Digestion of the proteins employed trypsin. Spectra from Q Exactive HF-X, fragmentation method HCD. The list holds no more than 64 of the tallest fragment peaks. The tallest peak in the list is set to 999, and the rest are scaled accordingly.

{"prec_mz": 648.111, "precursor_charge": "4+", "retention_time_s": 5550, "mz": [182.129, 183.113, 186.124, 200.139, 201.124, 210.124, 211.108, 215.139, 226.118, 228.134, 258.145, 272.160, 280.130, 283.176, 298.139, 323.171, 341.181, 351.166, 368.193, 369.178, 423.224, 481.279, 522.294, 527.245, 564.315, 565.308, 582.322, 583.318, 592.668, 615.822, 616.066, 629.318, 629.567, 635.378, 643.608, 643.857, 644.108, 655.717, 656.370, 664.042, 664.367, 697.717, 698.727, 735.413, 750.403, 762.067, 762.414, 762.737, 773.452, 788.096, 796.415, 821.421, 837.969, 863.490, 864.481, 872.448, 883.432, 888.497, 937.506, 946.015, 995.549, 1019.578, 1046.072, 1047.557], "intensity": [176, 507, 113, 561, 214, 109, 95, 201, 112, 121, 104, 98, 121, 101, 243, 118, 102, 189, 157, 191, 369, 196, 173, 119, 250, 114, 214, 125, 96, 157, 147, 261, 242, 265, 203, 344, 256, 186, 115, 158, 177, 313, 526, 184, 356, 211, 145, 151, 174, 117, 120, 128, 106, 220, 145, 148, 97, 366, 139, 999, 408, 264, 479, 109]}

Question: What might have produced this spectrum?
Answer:
1. QVSALTVDTEERLKGVIDLVFEK (near certain)

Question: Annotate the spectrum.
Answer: internal-TV-18 at 183.113, internal-KG at 186.124, a2 at 200.139, internal-TV at 201.124, b2-18 at 210.124, b2-17 at 211.108, internal-LT at 215.139, b2 at 228.134, y2-18 at 258.145, internal-SAL at 272.160, b3-17 at 298.139, b4-18 at 368.193, b4-17 at 369.178, y3 at 423.224, b5-18 at 481.279, y4 at 522.294, b6-18 at 582.322, y15^3+ at 592.668, y5 at 635.378, precursor-18^4+ at 643.608, precursor-17^4+ at 643.857, precursor-17^4+ M+1 at 644.108, y18^3+ at 697.717, y19^3+ at 735.413, y6 at 750.403, y13^2+ at 773.452, y21^3+ at 788.096, b8-18 at 796.415, y14^2+ at 837.969, y7 at 863.490, y15^2+ at 888.497, y16-17^2+ at 937.506, y16^2+ at 946.015, y17^2+ at 995.549, y9 at 1019.578, y18^2+ at 1046.072

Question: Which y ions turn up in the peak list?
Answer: y3, y4, y5, y6, y7, y9, y13, y14, y15, y16, y17, y18, y19 and y21.